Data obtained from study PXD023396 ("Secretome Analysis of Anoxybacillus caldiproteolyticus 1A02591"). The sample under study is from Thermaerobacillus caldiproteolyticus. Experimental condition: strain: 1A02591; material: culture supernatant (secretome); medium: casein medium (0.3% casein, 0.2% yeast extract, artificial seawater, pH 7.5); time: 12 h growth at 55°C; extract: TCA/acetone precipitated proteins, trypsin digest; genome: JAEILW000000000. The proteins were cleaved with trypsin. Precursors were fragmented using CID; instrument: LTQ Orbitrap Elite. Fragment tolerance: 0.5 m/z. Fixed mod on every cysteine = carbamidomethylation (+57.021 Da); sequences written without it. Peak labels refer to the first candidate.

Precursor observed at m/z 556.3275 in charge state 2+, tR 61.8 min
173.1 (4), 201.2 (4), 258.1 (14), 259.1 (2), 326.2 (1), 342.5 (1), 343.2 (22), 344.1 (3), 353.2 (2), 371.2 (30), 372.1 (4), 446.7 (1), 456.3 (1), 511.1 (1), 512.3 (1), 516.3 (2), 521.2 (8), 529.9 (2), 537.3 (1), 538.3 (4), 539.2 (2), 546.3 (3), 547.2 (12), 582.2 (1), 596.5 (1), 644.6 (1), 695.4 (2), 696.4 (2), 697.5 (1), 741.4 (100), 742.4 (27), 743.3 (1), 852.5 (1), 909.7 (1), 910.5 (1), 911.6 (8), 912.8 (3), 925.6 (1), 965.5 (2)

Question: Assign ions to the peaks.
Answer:
173.1,a2
201.2,b2
258.1,b3
343.2,a4
371.2,b4
372.1,b4 13C
547.2,precursor-H2O++
741.4,y7
742.4,y7 13C
852.5,b9
911.6,y9
965.5,b10

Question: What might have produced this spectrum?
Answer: SLGIPQGAQIK [confident]

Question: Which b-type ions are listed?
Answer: b2, b3, b4, b9 and b10.

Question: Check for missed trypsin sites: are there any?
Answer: No missed sites.